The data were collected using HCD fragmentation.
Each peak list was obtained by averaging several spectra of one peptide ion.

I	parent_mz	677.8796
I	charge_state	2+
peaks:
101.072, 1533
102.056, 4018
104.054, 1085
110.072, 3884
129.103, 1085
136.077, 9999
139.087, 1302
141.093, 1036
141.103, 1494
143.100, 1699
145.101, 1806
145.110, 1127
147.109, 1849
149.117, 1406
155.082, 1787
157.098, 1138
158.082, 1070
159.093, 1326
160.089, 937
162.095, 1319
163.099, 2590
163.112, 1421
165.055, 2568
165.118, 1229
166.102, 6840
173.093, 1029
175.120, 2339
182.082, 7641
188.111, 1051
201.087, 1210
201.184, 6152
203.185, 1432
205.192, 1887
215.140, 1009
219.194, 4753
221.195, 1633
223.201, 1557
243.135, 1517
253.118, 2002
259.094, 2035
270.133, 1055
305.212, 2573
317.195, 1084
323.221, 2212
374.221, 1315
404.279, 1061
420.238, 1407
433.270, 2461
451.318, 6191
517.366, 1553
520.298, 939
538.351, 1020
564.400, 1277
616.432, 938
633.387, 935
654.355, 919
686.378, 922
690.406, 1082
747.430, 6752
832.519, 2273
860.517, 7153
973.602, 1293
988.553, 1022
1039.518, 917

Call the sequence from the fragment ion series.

From precursor m/z 677.8796 and charge 2+, the neutral mass comes to 1353.745 Da.

We read the b series from the N-terminus, starting from a proton (1.007):
b1 433.270: +432.263 = Q with the terminal +304.21
b2 520.298: +87.028 = S
b3 633.387: +113.089 = L/I
b4 690.406: +57.019 = G
b5 747.430: +57.024 = G
b6 860.517: +113.087 = L/I
b7 973.602: +113.085 = L/I
Final b -> MH+ less water: 363.14 = a gap (residues unknown)

So far the sequence reads [+304.2054]-QSLGGLL[363.14 Da], with masses in place of the unread parts. I and L are not distinguished.

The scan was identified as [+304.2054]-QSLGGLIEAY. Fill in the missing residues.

The gap of 363.14 is EAY, calculated 363.143.
Peptide mass: 1353.745 Da (calculated).

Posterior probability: 0.99
Fragment annotation: immonium Y = 136.077, y(1) = 182.082, b(6) = 860.517, b(5) = 747.430, immonium E = 102.056, cleaved tag = 305.212, b(1) = 433.270, a(6) = 832.519, y(2) = 253.118, immonium Q = 101.072, b(7) = 973.602, b(4) = 690.406, b(2) = 520.298, b(3) = 633.387